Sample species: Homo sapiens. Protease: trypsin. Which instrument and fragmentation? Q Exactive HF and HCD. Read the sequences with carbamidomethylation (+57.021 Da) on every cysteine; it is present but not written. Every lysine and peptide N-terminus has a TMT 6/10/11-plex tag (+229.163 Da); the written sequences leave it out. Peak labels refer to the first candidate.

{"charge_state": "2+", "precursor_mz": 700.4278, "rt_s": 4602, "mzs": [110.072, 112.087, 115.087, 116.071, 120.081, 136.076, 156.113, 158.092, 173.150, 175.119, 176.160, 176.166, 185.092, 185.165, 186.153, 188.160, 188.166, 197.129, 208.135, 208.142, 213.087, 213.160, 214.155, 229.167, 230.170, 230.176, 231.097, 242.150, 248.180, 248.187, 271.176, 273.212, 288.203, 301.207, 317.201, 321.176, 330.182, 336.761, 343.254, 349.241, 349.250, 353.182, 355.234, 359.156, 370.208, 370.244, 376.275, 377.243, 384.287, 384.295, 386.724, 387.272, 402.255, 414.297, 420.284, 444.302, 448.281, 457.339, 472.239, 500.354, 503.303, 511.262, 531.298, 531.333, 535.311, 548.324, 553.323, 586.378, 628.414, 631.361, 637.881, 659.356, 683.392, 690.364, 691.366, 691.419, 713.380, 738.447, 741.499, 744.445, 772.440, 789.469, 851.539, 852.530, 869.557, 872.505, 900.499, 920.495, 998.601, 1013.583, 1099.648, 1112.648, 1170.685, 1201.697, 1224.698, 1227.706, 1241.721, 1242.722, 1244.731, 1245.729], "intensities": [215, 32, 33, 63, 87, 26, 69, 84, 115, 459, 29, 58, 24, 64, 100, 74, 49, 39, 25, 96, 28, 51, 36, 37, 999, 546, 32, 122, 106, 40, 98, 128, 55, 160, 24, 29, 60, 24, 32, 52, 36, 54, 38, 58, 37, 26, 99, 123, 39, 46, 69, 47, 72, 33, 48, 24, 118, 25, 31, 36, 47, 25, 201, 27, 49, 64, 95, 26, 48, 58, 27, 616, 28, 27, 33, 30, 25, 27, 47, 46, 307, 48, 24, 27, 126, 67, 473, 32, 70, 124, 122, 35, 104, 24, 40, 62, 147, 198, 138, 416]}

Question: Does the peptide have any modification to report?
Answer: No, there is none to report.

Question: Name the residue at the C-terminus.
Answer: It is arginine (R).

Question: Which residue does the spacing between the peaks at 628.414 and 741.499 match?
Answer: The gap amounts to 113.085; the matching residue is leucine or isoleucine (L/I) at residue mass 113.084.

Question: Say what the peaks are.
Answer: y1 = 175.12, y2 = 288.20, y3 = 387.27, y4 = 500.35, y5 = 628.41, y6 = 741.50, y7 = 869.56, y8 = 998.60, y9 = 1099.65, b1 = 301.21, b2 = 402.26, b3 = 531.30, b4 = 659.36, b5 = 772.44, b6 = 900.50, b7 = 1013.58, b8 = 1112.65, y1-17 = 158.09, y2-17 = 271.18, y3-17 = 370.24, y7-17 = 852.53, a1 = 273.21, a3 = 503.30, a4 = 631.36, a5 = 744.45, a6 = 872.51, precursor-18(2+) = 691.42, internal LQI = 355.23, internal TEQ = 359.16, internal QLQ = 370.21, internal TEQL = 472.24, Imm-R-17 = 112.09, whole tag = 230.17

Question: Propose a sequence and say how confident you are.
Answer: ATEQLQIVLR, 99%

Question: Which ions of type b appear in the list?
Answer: b1, b2, b3, b4, b5, b6, b7 and b8.

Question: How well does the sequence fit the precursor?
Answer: Since the calculated m/z is 700.4272, the error works out to +0.9 ppm.

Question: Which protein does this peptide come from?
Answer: Importin-4 (IPO4, Q8TEX9), residues 24 to 33.